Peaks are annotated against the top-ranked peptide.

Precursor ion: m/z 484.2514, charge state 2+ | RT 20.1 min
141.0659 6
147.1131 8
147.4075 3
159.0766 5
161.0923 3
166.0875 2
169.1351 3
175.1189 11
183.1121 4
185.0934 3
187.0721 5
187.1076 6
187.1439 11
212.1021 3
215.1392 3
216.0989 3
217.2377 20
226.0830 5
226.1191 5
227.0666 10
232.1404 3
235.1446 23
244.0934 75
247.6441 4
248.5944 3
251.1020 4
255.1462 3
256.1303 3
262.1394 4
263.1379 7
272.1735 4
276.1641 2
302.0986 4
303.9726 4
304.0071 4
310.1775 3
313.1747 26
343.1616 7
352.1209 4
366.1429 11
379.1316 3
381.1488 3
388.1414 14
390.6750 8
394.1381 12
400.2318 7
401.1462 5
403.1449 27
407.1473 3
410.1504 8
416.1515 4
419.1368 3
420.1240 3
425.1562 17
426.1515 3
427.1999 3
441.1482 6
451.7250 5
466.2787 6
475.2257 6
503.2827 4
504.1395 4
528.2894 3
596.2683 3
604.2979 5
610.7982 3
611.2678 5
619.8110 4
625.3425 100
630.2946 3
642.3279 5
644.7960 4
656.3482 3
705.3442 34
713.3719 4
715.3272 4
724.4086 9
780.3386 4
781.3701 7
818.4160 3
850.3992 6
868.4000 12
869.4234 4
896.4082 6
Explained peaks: 175.1189 y1; 272.1735 y2; 400.2318 y4; 528.2894 y5; 625.3425 y6; 313.1747 y6++; 724.4086 y7; 244.0934 b2; 343.1616 b3; 255.1462 y2-NH3; 226.0830 b2-H2O; 227.0666 b2-NH3; 216.0989 a2; 226.1191 int. GAP
Best hit: DQVPQGAPR, 0.99
Mods: none; Monoisotopic mass: 966.4883 Da; Error: -0.0 ppm; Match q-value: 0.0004; Source protein: Phosphatidylinositol 3,4,5-trisphosphate-dependent Rac exchanger 1 protein (PREX1, F1N1Q7); Species: Bos taurus; Residues whose order the peaks leave open: D1-Q2, G6-A7

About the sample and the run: The origin of the sample is Bos taurus. The proteins were cleaved with trypsin. Instrument: Q Exactive, HCD.